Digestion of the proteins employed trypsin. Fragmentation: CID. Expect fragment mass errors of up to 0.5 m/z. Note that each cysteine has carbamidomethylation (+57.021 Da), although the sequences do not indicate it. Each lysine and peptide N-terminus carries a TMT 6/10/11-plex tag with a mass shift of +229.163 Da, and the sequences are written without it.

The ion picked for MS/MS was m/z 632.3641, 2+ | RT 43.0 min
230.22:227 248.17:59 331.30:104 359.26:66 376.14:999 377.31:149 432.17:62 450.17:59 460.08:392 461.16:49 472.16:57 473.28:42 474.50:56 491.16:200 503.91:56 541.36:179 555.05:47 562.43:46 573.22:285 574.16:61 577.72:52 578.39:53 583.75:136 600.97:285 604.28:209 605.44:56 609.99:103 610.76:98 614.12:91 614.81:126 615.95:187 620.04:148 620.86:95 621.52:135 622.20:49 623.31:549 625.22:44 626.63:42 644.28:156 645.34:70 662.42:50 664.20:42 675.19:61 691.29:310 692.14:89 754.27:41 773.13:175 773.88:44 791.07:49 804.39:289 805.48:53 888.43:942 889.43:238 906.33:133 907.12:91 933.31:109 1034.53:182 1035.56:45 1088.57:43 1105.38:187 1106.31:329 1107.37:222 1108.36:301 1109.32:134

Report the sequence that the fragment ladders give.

The precursor has m/z 632.3641 and charge 2+, which gives a neutral mass of 1262.714 Da.

y ions: C-terminus first, starting mass water plus a proton (19.018):
y1 376.14: +357.12 = K(+229.16)
y2 491.16: +115.02 = D
y4 691.29: +200.13 = perhaps A + E, or L/I + S, or T + V (order unknown)
y5 804.39: +113.10 = L/I
y6 933.31: +128.92 = E
MH+ - last y ion: 330.41 = T with the terminal +229.16

For the b series, read from the N-terminus and start from a proton (1.007):
b2 460.08: +459.07 = perhaps D + D, or E + T, or M + V, after taking off the terminal +229.16 (order unknown)
b3 573.22: +113.14 = L/I
b4 644.28: +71.06 = A
b6 888.43: +244.15 = perhaps D + E, or F + P, or L/I + M, or M(+15.99) + P (order unknown)
What is left from the last b ion to MH+ less water: 357.28 = K(+229.16)

From b 644.28, y 491.16 and the neutral mass: 129.29 = E

The assignment is TELAEDK, and calculation gives its mass as 1262.712 Da. Caveat: nothing in these steps tells L from I.

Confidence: high, 99%
Peak identities:
  376.14 y(1)
  377.31 y(1) M+1
  432.17 a(2)
  460.08 b(2)
  461.16 b(2) M+1
  491.16 y(2)
  573.22 b(3)
  574.16 b(3) M+1
  623.31 p-H2O^2
  644.28 b(4)
  645.34 b(4) M+1
  691.29 y(4)
  692.14 y(4) M+1
  804.39 y(5)
  805.48 y(5) M+1
  888.43 b(6)
  889.43 b(6) M+1
  933.31 y(6)